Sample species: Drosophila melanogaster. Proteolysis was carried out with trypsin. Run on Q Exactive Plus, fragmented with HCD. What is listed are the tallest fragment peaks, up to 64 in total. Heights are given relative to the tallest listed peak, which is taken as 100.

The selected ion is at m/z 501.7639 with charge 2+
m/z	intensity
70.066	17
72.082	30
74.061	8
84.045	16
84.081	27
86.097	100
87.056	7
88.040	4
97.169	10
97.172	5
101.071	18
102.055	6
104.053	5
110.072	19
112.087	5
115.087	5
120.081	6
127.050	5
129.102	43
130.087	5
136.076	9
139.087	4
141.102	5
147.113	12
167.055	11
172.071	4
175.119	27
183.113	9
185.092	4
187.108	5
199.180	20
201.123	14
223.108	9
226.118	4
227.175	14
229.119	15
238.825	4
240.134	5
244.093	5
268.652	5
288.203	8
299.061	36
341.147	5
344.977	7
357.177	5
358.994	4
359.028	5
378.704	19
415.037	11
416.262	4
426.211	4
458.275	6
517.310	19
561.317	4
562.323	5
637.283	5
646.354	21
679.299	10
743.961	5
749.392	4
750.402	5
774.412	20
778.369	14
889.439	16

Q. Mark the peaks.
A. [(175.119, "y1+"), (288.203, "y2+"), (416.262, "y3+"), (517.310, "y4+"), (646.354, "y5+"), (774.412, "y6+"), (889.439, "y7+"), (229.119, "b2+"), (357.177, "b3+"), (378.704, "y6-H2O++"), (201.123, "a2+"), (74.061, "imm. T"), (84.045, "imm. E-H2O"), (86.097, "imm. L/I"), (88.040, "imm. D"), (101.071, "imm. Q"), (102.055, "imm. E"), (112.087, "imm. R-NH3")]

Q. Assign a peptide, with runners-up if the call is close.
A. LDQETQLR
Probability: 0.99
Alternatives: none close